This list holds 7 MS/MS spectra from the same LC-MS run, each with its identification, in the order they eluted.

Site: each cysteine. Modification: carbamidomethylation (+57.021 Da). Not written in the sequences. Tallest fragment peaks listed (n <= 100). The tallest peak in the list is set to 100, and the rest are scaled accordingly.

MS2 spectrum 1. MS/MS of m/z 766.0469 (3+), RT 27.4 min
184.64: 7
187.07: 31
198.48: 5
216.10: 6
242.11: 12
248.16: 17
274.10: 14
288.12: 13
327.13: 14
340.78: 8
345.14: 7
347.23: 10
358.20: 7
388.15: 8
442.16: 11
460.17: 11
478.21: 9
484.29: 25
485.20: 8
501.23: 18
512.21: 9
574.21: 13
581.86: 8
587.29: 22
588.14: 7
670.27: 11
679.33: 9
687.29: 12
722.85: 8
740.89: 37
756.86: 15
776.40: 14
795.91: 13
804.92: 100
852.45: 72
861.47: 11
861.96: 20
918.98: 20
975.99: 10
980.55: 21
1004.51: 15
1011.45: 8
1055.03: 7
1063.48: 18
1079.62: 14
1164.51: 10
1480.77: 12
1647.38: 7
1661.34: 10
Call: DATGDNLGAGSGAEVKPVGDHVTK with an M+1 precursor
Estimated confidence: 99%
Modifications: none
Chemical formula: C95H155N29O37
Intensity explained: 71%
Bonds covered: 14 of 23
Residues the ladder does not order: D1-A2, G10-E14, P17-D20, T23-K24
Fragment matches: 187.07 (b2), 216.10 (internal AGS), 248.16 (y2), 274.10 (internal TGD), 288.12 (b3), 327.13 (b4-H2O), 345.14 (b4), 347.23 (y3), 388.15 (internal TGDN), 442.16 (b5-H2O), 460.17 (b5), 484.29 (y4), 574.21 (b6), 670.27 (b7-NH3), 687.29 (b7), 740.89 (y15++), 776.40 (y16++), 795.91 (y17-H2O++), 804.92 (y17++), 852.45 (y8), 861.47 (y18++), 861.96 (y18++ iso1), 975.99 (y20++), 980.55 (y9), 1004.51 (y21++), 1055.03 (y22++), 1079.62 (y10), 1480.77 (y15)

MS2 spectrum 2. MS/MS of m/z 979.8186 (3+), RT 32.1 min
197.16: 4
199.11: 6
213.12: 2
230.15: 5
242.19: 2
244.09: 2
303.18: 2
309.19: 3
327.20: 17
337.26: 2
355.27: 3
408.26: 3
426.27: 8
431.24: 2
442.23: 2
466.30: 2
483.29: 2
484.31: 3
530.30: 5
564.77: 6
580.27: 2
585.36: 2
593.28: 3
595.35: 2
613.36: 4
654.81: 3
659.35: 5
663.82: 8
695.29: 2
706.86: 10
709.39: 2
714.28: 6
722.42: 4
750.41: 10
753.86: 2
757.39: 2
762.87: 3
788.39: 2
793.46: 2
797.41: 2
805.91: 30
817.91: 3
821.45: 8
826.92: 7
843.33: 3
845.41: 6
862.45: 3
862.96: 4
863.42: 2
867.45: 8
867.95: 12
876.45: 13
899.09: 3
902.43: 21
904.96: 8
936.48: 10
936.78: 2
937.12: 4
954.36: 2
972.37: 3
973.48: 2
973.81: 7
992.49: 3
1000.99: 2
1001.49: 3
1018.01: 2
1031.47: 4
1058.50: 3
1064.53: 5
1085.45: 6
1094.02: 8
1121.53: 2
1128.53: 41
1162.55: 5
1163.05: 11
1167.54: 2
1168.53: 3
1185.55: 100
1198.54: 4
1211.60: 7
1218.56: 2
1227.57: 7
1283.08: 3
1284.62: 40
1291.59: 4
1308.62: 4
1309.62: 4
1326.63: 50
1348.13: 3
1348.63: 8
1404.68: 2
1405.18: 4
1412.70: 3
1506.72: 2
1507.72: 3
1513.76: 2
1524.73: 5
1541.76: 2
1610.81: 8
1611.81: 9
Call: KLLEEHADQFDPTKVGPEGGEEVQGAR with an M+1 precursor
Estimated confidence: 99%
Modifications: none
Chemical formula: C126H198N36O45
Intensity explained: 91%
Bonds covered: 24 of 26
Residues the ladder does not order: G25-R27
Fragment matches: 199.11 (internal PT), 230.15 (internal TK), 242.19 (b2), 244.09 (internal DQ), 303.18 (y3), 309.19 (internal PTK-H2O), 327.20 (internal PTK), 337.26 (b3-H2O), 355.27 (b3), 426.27 (internal PTKV), 431.24 (y4), 442.23 (internal DPTK), 466.30 (b4-H2O), 483.29 (internal PTKVG), 484.31 (b4), 530.30 (y5), 564.77 (y11++), 585.36 (a5), 593.28 (y12++), 595.35 (b5-H2O), 613.36 (b5), 654.81 (b11-H2O++), 659.35 (y6), 663.82 (b11++), 706.86 (y14++), 722.42 (a6), 750.41 (b6), 753.86 (b13-H2O++), 757.39 (y15++), 762.87 (b13++), 788.39 (y7), 793.46 (a7), 805.91 (y16++), 817.91 (b14-H2O++), 821.45 (b7), 826.92 (b14++), 845.41 (y8), 863.42 (y17++), 867.45 (b15-H2O++), 867.95 (b15-H2O++ iso1), 876.45 (b15++), 899.09 (y25+++), 902.43 (y9), 904.96 (b16++), 936.48 (b8), 936.78 (y26+++), 937.12 (y26+++ iso1), 973.48 (parent-H2O+++), 973.81 (parent-NH3+++), 1000.99 (y19++), 1001.49 (y19++ iso1), 1018.01 (b18++), 1031.47 (y10), 1058.50 (y20++), 1064.53 (b9), 1094.02 (y21++), 1128.53 (y11), 1162.55 (y22++), 1163.05 (y22++ iso1), 1167.54 (y12-H2O), 1168.53 (y12-NH3), 1185.55 (y12), 1211.60 (b10), 1218.56 (y23-NH3++), 1283.08 (y24-NH3++), 1284.62 (y13), 1291.59 (y24++), 1308.62 (b11-H2O), 1309.62 (b11-NH3), 1326.63 (b11), 1348.13 (y25++), 1348.63 (y25++ iso1), 1404.68 (y26++), 1405.18 (y26++ iso1), 1506.72 (b13-H2O), 1507.72 (b13-NH3), 1513.76 (y15), 1524.73 (b13), 1610.81 (y16), 1611.81 (y16 iso1)

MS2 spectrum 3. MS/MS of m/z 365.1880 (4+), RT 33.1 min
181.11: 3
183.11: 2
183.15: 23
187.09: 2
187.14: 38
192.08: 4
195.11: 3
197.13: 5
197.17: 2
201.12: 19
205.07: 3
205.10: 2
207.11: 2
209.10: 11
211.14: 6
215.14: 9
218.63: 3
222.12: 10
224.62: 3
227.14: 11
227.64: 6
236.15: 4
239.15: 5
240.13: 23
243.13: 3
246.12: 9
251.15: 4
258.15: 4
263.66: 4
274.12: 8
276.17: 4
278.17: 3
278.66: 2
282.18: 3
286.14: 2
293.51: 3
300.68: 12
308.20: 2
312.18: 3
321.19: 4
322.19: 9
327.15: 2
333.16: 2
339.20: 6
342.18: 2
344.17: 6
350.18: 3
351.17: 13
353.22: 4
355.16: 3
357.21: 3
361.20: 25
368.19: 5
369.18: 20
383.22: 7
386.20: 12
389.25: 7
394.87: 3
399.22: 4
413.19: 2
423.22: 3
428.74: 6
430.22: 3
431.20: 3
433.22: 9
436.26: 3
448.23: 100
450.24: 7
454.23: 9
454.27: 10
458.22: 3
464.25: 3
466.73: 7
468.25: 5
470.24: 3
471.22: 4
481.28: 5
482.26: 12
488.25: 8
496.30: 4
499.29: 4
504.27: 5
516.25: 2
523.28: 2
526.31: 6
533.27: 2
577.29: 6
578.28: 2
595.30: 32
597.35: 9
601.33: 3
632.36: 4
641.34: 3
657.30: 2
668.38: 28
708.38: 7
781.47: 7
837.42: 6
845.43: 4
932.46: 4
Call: GFAHLSGFDHITR
Estimated confidence: 90%
Modifications: none
Chemical formula: C66H96N20O18
Intensity explained: 12%
Bonds covered: 9 of 12
Residues the ladder does not order: G1-F2, G7-F8, T12-R13
Fragment matches: 187.09 (b2-H2O), 205.10 (b2), 263.66 (y4++), 276.17 (y2), 389.25 (y3), 394.87 (y10+++), 413.19 (b4), 423.22 (y7++), 458.22 (y8-NH3++), 466.73 (y8++), 523.28 (y9++), 526.31 (y4), 595.30 (b6-H2O), 641.34 (y5), 845.43 (y7), 932.46 (y8)

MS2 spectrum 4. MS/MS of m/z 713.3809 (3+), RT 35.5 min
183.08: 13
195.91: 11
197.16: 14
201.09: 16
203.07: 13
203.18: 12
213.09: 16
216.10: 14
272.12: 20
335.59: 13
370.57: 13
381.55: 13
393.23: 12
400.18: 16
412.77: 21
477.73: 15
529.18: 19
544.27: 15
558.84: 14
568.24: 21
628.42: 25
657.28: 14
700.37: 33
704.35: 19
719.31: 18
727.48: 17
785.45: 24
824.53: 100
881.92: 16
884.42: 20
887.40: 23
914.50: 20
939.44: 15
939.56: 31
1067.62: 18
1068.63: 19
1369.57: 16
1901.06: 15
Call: GVKESGAAPDSAQDPVIQVIR with an M+1 precursor
Estimated confidence: 90%
Modifications: none
Chemical formula: C91H153N27O32
Intensity explained: 38%
Bonds covered: 6 of 20
Residues the ladder does not order: G1-A8, P9-A12, I17-R21
Fragment matches: 216.10 (internal SGA), 412.77 (y7++), 628.42 (y5), 700.37 (b8), 727.48 (y6), 824.53 (y7), 939.56 (y8), 1067.62 (y9), 1068.63 (y9 iso1)

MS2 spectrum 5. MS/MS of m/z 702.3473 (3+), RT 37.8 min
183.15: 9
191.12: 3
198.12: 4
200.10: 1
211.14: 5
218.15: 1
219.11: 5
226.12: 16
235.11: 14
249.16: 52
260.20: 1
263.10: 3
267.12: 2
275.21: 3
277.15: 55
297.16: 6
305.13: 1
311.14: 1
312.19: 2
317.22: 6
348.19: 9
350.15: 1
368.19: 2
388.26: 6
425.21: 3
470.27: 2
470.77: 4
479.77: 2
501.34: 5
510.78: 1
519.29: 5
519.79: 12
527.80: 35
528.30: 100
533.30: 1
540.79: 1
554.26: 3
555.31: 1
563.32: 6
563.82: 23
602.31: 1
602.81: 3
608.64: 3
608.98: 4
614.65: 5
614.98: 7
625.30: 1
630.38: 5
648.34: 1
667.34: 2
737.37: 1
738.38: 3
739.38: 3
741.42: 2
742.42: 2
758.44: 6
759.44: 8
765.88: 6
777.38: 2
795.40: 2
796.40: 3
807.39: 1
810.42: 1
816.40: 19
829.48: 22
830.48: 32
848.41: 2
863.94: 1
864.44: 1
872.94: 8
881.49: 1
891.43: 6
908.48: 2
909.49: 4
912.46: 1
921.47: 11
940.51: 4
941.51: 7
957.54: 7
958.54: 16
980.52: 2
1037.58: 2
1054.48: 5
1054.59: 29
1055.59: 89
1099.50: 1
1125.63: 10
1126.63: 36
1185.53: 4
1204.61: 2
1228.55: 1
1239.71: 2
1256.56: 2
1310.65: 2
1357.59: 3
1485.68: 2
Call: DFPLTGYTEIRYDEEKK with an M+1 precursor
Estimated confidence: 90%
Modifications: none
Chemical formula: C95H142N22O32
Intensity explained: 10%
Bonds covered: 9 of 16
Residues the ladder does not order: D1-F2, T8-E9, I10-D13
Fragment matches: 235.11 (a2), 263.10 (b2), 275.21 (y2), 533.30 (y4), 540.79 (y8++), 614.65 (y15+++), 614.98 (y15+++ iso1), 737.37 (y11++), 765.88 (y12++), 807.39 (y13-H2O++), 816.40 (y13++), 863.94 (y14-H2O++), 864.44 (y14-H2O++ iso1), 872.94 (y14++), 912.46 (y15-H2O++), 921.47 (y15++), 1310.65 (y10)

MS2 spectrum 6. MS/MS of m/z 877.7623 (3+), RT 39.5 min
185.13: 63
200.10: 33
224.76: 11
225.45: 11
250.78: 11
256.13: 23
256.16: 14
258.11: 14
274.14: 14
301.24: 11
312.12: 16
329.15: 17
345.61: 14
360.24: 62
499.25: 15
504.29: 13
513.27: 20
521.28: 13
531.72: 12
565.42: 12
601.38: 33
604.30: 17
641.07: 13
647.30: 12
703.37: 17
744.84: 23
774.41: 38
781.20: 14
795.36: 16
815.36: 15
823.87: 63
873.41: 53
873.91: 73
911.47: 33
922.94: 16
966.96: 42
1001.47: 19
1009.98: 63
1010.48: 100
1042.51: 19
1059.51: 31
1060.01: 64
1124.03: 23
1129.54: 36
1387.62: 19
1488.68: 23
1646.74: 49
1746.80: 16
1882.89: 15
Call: LAAQEVSSVVGTTEESMHAVEDGKR with an M+1 precursor
Estimated confidence: 99%
Modifications: none
Chemical formula: C108H180N32O42S
Intensity explained: 79%
Bonds covered: 18 of 24
Residues the ladder does not order: L1-A2, E21-D22, G23-R25
Fragment matches: 185.13 (b2), 200.10 (internal AQ), 256.13 (internal VSS-H2O), 256.16 (b3), 258.11 (internal QE), 274.14 (internal VSS), 329.15 (internal AQE), 360.24 (y3), 513.27 (b5), 604.30 (y5), 703.37 (y6), 744.84 (y13++), 774.41 (y7), 795.36 (y14++), 815.36 (y15-NH3++), 823.87 (y15++), 873.41 (y16++), 873.91 (y16++ iso1), 911.47 (y8), 922.94 (y17++), 1001.47 (y19-NH3++), 1009.98 (y19++), 1010.48 (y19++ iso1), 1042.51 (y9), 1059.51 (y20++), 1060.01 (y20++ iso1), 1124.03 (y21++), 1129.54 (y10), 1387.62 (y12), 1488.68 (y13), 1646.74 (y15)

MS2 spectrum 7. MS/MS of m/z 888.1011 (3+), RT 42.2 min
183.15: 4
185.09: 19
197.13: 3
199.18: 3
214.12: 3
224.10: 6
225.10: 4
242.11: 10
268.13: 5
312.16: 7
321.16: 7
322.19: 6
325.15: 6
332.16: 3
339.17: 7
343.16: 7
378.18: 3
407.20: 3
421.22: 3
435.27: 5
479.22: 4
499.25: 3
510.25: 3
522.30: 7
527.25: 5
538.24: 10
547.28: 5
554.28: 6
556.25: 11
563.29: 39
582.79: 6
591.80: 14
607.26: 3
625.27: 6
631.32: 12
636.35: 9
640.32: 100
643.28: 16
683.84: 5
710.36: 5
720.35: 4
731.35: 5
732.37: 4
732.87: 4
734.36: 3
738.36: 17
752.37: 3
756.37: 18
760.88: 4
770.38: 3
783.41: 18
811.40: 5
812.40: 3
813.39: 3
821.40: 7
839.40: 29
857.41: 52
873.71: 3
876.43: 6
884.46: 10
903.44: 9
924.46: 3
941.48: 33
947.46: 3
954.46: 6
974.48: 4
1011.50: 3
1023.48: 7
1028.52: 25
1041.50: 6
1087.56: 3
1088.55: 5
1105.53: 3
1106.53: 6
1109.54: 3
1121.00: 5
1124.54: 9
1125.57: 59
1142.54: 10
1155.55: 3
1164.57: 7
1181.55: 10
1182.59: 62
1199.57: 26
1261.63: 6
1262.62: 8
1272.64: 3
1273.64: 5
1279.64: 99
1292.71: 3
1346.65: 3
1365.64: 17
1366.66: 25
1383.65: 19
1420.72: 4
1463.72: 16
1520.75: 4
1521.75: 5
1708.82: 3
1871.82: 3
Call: SPFSHSITPSTGPSPGPSGTFNSLFR
Estimated confidence: 99%
Modifications: none
Chemical formula: C119H176N32O38
Intensity explained: 85%
Bonds covered: 22 of 25
Residues the ladder does not order: S1-P2, S4-H5, F25-R26
Fragment matches: 185.09 (b2), 224.10 (internal GPS-H2O), 225.10 (internal SH), 242.11 (internal GPS), 322.19 (y2), 332.16 (b3), 339.17 (internal GPSP), 343.16 (internal PSTG), 435.27 (y3), 522.30 (y4), 527.25 (internal PSTGPS), 538.24 (b5-H2O), 554.28 (y10-H2O++), 556.25 (b5), 563.29 (y10++), 582.79 (y11-H2O++), 591.80 (y11++), 625.27 (b6-H2O), 631.32 (y12-H2O++), 636.35 (y5), 640.32 (y12++), 643.28 (b6), 683.84 (y13++), 732.37 (y14++), 732.87 (y14++ iso1), 738.36 (b7-H2O), 752.37 (y15-NH3++), 756.37 (b7), 760.88 (y15++), 783.41 (y6), 811.40 (y16++), 839.40 (b8-H2O), 857.41 (b8), 884.46 (y7), 903.44 (y18++), 924.46 (y8-NH3), 941.48 (y8), 954.46 (b9), 1023.48 (b10-H2O), 1028.52 (y9), 1041.50 (b10), 1124.54 (b11-H2O), 1125.57 (y10), 1142.54 (b11), 1164.57 (y11-H2O), 1181.55 (b12-H2O), 1182.59 (y11), 1199.57 (b12), 1261.63 (y12-H2O), 1262.62 (y12-NH3), 1279.64 (y12), 1365.64 (b14-H2O), 1366.66 (y13), 1383.65 (b14), 1463.72 (y14), 1520.75 (y15), 1521.75 (y15 iso1), 1708.82 (y17)

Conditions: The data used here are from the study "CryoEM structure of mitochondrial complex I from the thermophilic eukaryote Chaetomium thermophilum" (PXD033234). The sample was obtained from Thermochaetoides thermophila. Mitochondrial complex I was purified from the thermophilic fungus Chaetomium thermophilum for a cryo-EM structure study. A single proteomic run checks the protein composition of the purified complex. Sample conditions: material: purified mitochondrial complex I. Enzymatic digestion was performed using trypsin. Data were collected with HCD fragmentation on Orbitrap Fusion Lumos.